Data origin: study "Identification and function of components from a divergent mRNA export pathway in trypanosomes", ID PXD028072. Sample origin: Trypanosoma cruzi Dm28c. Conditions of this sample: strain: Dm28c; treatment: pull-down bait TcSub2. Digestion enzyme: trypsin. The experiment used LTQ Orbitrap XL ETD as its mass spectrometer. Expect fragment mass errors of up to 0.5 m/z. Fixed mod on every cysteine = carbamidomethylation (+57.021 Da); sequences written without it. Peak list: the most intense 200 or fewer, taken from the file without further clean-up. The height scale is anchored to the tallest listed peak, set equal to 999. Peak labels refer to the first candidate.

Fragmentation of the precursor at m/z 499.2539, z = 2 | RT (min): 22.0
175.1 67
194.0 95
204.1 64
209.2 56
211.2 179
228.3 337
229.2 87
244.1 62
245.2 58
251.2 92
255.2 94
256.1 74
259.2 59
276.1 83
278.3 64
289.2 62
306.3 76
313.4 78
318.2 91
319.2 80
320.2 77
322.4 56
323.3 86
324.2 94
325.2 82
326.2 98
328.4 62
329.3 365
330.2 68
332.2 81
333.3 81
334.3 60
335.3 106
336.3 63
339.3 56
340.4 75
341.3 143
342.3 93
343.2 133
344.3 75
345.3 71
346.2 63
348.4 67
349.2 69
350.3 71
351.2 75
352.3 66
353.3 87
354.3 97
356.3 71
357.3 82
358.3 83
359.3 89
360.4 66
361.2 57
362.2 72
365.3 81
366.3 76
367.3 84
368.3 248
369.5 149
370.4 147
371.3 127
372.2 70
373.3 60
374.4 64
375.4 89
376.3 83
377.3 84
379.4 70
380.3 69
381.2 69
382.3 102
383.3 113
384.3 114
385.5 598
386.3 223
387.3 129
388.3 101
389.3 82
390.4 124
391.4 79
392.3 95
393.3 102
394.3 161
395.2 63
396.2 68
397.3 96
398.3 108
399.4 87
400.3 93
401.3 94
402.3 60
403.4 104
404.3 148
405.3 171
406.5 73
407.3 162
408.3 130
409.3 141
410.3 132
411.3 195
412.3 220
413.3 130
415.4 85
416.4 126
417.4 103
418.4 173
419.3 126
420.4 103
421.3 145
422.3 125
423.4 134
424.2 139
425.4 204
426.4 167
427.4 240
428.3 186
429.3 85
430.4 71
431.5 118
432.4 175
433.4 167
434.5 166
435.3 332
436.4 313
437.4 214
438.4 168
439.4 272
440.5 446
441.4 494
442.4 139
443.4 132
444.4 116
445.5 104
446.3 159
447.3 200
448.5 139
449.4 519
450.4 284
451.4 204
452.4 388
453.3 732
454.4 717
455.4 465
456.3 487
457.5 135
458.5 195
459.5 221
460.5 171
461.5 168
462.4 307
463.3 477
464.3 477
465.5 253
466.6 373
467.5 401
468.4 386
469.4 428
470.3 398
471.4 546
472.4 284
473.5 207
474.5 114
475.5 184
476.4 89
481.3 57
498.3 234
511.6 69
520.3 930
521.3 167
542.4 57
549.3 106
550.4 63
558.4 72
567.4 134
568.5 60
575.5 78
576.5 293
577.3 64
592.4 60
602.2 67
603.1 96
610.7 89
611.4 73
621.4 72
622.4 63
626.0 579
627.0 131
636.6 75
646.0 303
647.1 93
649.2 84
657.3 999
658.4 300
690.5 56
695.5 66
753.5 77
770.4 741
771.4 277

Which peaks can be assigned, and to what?
657.3: y5; 520.3: y4; 770.4: y6; 329.3: y5^2; 228.3: b2; 658.4: y5 M+1; 771.4: y6 M+1; 211.2: b2-NH3; 521.3: y4 M+1; 341.3: b3; 549.3: b5; 335.3: y2; 324.2: b3-NH3; 313.4: a3; 175.1: y1

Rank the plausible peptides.
VQLHANCR
How sure: high, 95%

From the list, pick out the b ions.
b2, b3 and b5.

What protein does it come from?
CFA20 domain-containing protein (TCDM_04661, V5B0L5), residues 32 to 39.

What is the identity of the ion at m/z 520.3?
The annotation at m/z 520.3 is y4, which stands for the last 4 residues (ANCR), charge 1+.